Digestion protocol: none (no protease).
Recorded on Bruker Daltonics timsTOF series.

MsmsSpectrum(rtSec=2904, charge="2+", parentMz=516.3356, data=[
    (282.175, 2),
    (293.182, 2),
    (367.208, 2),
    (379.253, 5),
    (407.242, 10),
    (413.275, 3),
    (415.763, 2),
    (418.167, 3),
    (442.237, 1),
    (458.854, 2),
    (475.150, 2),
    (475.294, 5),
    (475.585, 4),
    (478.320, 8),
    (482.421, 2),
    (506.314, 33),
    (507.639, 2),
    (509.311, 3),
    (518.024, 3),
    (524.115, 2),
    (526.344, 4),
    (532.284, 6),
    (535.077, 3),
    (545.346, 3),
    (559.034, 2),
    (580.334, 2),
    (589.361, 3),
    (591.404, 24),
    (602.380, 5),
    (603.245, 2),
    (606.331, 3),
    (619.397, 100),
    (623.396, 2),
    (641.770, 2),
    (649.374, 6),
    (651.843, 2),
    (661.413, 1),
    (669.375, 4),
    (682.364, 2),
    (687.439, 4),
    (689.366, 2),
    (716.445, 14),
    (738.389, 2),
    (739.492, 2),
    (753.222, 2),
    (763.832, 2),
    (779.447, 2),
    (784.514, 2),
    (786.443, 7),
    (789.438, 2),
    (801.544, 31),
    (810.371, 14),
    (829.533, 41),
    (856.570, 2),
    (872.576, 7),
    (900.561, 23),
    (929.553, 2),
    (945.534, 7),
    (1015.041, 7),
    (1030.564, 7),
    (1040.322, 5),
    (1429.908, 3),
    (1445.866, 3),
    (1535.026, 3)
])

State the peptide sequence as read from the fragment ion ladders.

The precursor, m/z 516.3356 with charge state 2+, has neutral mass 1030.657 Da.

The b-ion series, read from the N-terminus, with a start of 1.007 (one proton):
b 407.242: +406.235 = an unresolved gap
b 506.314: +99.072 = V
b 619.397: +113.083 = L/I
b 716.445: +97.048 = P
b 829.533: +113.088 = L/I
b 900.561: +71.028 = A
The last b ion falls 113.09 short of MH+ minus water, which corresponds to L/I

Together the steps give [gap 406.235]VLPLAL, with each open stretch written as its mass. Read L as L or I.

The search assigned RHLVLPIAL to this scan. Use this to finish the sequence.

RHL weighs 406.244, for the gap of 406.235.
The peptide's calculated mass is 1030.665 Da.

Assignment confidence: near certain
Marked peaks: 282.175 is internal PIA, 379.253 is a3, 407.242 is b3, 413.275 is y4, 478.320 is a4, 506.314 is b4, 526.344 is y5, 591.404 is a5, 602.380 is b5-NH3, 619.397 is b5, 716.445 is b6, 801.544 is a7, 829.533 is b7, 872.576 is a8, 900.561 is b8